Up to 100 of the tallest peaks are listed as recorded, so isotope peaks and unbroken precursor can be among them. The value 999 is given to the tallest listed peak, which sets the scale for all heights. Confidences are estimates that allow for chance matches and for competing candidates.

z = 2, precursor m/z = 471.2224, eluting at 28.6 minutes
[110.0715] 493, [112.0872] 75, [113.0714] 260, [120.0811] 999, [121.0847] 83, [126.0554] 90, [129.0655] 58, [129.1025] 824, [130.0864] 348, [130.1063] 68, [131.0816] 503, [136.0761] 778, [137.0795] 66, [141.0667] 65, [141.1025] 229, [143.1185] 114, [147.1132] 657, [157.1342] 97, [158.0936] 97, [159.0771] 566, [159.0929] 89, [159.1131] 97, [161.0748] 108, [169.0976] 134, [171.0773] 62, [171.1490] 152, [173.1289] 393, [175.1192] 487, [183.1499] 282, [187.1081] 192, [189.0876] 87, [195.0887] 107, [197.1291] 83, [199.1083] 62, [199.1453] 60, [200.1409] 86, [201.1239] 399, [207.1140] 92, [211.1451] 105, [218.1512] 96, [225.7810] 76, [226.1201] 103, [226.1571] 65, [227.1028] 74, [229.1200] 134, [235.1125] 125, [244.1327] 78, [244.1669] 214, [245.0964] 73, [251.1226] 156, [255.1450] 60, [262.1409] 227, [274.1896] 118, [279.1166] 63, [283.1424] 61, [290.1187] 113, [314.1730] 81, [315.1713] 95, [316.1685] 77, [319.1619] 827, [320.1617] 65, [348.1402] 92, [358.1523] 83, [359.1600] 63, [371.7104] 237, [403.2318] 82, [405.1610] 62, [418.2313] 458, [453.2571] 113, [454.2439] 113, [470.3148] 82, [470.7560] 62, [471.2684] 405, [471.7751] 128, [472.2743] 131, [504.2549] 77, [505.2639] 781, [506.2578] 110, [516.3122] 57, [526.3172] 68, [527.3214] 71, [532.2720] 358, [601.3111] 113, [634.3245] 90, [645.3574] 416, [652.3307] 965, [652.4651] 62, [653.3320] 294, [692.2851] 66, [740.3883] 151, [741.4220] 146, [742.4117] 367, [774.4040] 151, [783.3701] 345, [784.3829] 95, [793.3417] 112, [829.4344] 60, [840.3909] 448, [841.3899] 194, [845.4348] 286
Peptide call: TGMFSVGDK - 0.99
Formula: C40H64N10O14S
Calculated monoisotopic mass: 940.4324 Da
Share of listed intensity explained: 44%
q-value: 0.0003
Annotated peaks: imm F (120.0811) | imm F 13C (121.0847) | y1-H2O (129.1025) | y1-NH3 (130.0864) | y1-H2O 13C (130.1063) | a2 (131.0816) | b2-H2O (141.0667) | y1 (147.1132) | b2 (159.0771) | y2-H2O (244.1327) | y2 (262.1409) | b3 (290.1187) | y3 (319.1619) | y3 13C (320.1617) | internal-SVGD (359.1600) | y4 (418.2313) | y5 (505.2639) | y6-H2O (634.3245) | y6 (652.3307) | y6 13C (653.3320) | y7 (783.3701) | y8 (840.3909) | y8 13C (841.3899)
Probably mixed in: LSPIEEVR, 2+, precursor 471.77. Ions: y1 (175.1192) | b2 (201.1239) | y2 (274.1896) | y3 (403.2318) | y4 (532.2720) | y5 (645.3574) | y6 (742.4117)

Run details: Protease used: trypsin. Peptide fragmentation: HCD.